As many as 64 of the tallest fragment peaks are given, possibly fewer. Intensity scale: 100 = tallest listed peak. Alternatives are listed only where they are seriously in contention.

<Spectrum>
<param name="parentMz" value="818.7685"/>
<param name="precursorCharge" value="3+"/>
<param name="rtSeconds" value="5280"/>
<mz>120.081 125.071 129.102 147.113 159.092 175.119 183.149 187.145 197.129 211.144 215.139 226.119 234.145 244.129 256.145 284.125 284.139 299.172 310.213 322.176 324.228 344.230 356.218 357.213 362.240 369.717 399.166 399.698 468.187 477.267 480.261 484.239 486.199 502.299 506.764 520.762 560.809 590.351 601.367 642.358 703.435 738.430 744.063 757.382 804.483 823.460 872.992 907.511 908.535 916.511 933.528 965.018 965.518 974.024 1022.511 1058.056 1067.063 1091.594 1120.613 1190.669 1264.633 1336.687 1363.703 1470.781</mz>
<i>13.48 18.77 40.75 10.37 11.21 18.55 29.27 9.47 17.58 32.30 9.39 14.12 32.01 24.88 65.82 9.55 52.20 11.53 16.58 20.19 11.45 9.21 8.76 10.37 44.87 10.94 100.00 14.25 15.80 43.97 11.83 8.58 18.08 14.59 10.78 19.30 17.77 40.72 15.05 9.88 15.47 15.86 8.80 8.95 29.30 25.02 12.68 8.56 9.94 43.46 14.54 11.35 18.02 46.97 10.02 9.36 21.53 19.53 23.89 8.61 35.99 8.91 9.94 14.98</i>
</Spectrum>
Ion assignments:
* 129.102 = y(1)-H2O
* 147.113 = y(1)
* 159.092 = immonium W
* 183.149 = internal LP-CO
* 187.145 = internal TI-CO
* 197.129 = a(2)
* 211.144 = internal LP
* 215.139 = internal TI
* 234.145 = y(2)
* 244.129 = internal DK
* 256.145 = internal PW-CO
* 284.139 = internal PW
* 322.176 = b(3)
* 344.230 = y(3)-H2O
* 357.213 = internal IDK
* 362.240 = y(3)
* 399.166 = internal PWD
* 477.267 = y(4)
* 486.199 = internal PWDS
* 590.351 = y(5)
* 703.435 = y(6)
* 744.063 = y(20)+++
* 804.483 = y(7)
* 823.460 = y(15)++
* 872.992 = y(16)++
* 907.511 = y(17)-H2O++
* 916.511 = y(17)++
* 933.528 = y(8)
* 965.018 = y(18)-H2O++
* 965.518 = y(18)-NH3++
* 974.024 = y(18)++
* 1022.511 = b(9)
* 1058.056 = y(19)-H2O++
* 1067.063 = y(19)++
* 1091.594 = y(10)
* 1190.669 = y(11)
* 1264.633 = b(11)
* 1363.703 = b(12)
Likeliest peptide: [Gln->pyro-Glu]-QLPWDSVGRLEVGTETIIDKSK
Reliability: very high, 99%
Modifications: cyclisation to pyroglutamate on the N-terminus
Monoisotopic mass: 2453.2802 Da
Error: +1.4 ppm
Cleavages seen: 17 of 21
Species: Homo sapiens
Order not shown by the fragments: Q1-L2, G8-R9, L10-E11, G13-T14

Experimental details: Organism of origin: Homo sapiens. Sample conditions: clinical group: histologically normal; time: fetal; material: liver; extract: basic reversed-phase peptide fractionation; method: basic reversed-phase fractionation, LTQ Orbitrap Elite; fraction: 14. Note that fragmentation was by HCD.